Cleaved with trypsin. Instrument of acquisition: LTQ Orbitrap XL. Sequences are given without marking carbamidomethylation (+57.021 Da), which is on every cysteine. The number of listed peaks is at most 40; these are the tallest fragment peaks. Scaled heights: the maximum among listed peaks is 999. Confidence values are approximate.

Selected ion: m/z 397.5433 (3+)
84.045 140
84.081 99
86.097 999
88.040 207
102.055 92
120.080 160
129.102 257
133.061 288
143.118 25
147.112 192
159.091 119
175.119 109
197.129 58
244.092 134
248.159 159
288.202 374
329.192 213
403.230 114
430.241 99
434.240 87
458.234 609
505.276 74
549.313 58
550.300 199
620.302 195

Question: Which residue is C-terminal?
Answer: Lysine, symbol K.

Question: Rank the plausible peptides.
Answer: RTAELDAWTK
ID confidence: firm

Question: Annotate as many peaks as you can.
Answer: 86.097 immonium L/I, 458.234 b4, 129.102 y1-H2O, 329.192 b3, 88.040 immonium D, 620.302 y5, 147.112 y1, 248.159 y2, 84.045 immonium E-H2O, 159.091 immonium W, 84.081 immonium K-NH3, 430.241 a4, 102.055 immonium E, 434.240 y3, 505.276 y4

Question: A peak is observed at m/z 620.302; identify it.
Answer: The signal at m/z 620.302 corresponds to y5, namely the last 5 residues (DAWTK), charge 1+.

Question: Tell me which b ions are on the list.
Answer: b3 and b4.